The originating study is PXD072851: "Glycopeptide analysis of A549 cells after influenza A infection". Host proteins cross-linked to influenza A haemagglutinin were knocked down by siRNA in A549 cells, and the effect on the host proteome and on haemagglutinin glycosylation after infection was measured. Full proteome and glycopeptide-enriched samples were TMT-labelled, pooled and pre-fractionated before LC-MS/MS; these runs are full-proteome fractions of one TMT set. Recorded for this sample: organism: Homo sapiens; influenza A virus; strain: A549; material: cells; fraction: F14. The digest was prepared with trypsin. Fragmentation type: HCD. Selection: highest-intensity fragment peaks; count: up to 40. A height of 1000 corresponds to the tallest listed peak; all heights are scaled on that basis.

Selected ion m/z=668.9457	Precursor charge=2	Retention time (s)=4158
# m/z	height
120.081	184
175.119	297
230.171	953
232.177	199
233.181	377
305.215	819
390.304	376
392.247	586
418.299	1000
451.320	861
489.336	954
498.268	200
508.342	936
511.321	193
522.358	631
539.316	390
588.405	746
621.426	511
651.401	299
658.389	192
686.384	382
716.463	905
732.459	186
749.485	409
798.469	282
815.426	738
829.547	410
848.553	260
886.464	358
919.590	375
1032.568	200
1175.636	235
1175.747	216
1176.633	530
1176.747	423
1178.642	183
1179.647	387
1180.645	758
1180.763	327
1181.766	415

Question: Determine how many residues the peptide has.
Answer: The peptide is 7 residues long.

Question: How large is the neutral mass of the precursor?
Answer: 1335.877 Da, i.e. (m/z − 1.00728) × 2.

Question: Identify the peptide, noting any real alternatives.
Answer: (+304.21)-LAVQIGK(+304.21), probability 0.99

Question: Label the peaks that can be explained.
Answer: 418.299 is b1, 489.336 is b2, 508.342 is y2, 716.463 is b4, 451.320 is y1, 305.215 is tag ion, 588.405 is b3, 621.426 is y3, 829.547 is b5, 749.485 is y4, 390.304 is a1, 919.590 is y6, 848.553 is y5, 732.459 is y4-NH3

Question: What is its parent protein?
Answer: Plasma membrane calcium-transporting ATPase 3 (ATP2B3, Q16720, Homo sapiens), residues 367 to 373 (other genes whose proteins hold it: 3).